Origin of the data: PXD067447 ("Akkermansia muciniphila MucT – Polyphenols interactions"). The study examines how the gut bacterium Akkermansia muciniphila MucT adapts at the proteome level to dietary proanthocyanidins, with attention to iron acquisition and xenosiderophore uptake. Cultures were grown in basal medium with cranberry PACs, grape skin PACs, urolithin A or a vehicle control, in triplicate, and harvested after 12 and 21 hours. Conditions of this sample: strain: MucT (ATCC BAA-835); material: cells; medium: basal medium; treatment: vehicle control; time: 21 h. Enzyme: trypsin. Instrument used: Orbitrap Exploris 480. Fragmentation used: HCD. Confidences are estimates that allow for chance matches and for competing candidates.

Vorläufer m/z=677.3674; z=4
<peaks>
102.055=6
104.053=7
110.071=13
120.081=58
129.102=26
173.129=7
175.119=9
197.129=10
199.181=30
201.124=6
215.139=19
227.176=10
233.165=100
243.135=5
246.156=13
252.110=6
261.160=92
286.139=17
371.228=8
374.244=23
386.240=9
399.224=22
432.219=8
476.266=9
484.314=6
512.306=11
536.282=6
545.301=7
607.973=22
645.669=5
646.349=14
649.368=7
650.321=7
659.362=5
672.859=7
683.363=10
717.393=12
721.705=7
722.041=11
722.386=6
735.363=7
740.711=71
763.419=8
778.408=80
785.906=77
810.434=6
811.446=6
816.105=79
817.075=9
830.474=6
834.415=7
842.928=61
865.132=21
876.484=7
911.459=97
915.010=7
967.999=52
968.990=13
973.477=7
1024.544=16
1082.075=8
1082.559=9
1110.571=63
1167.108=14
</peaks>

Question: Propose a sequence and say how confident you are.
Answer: IFLIGDIIHNPEVNRQLEEMGIR (prob. 99%)

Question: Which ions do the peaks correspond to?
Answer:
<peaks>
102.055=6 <imm E>
104.053=7 <imm M>
110.071=13 <imm H>
120.081=58 <imm F>
129.102=26 <n/a>
173.129=7 <n/a>
175.119=9 <y1>
197.129=10 <n/a>
199.181=30 <int LI-28>
201.124=6 <n/a>
215.139=19 <int LE-28>
227.176=10 <int LI>
233.165=100 <a2>
243.135=5 <int LE>
246.156=13 <n/a>
252.110=6 <int HN>
261.160=92 <b2>
286.139=17 <int IGD>
371.228=8 <n/a>
374.244=23 <b3>
386.240=9 <n/a>
399.224=22 <int LIGD>
432.219=8 <n/a>
476.266=9 <y4>
484.314=6 <n/a>
512.306=11 <n/a>
536.282=6 <n/a>
545.301=7 <n/a>
607.973=22 <y15^3+>
645.669=5 <y16^3+>
646.349=14 <n/a>
649.368=7 <n/a>
650.321=7 <n/a>
659.362=5 <n/a>
672.859=7 <y11^2+>
683.363=10 <y17^3+>
717.393=12 <n/a>
721.705=7 <y18^3+>
722.041=11 <y18^3+ 13C>
722.386=6 <n/a>
735.363=7 <n/a>
740.711=71 <y19^3+>
763.419=8 <n/a>
778.408=80 <y20^3+>
785.906=77 <y13^2+>
810.434=6 <n/a>
811.446=6 <n/a>
816.105=79 <y21^3+>
817.075=9 <n/a>
830.474=6 <n/a>
834.415=7 <y14-17^2+>
842.928=61 <y14^2+>
865.132=21 <y22^3+>
876.484=7 <n/a>
911.459=97 <y15^2+>
915.010=7 <n/a>
967.999=52 <y16^2+>
968.990=13 <n/a>
973.477=7 <n/a>
1024.544=16 <y17^2+>
1082.075=8 <n/a>
1082.559=9 <n/a>
1110.571=63 <y19^2+>
1167.108=14 <y20^2+>
</peaks>

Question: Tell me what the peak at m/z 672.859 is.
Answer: m/z 672.859: y11^2+, the last 11 residues (VNRQLEEMGIR), charge 2+.

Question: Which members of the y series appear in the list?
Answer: y1, y4, y11, y13, y14, y15, y16, y17, y18, y19, y20, y21 and y22.

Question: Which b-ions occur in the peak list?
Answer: b2 and b3.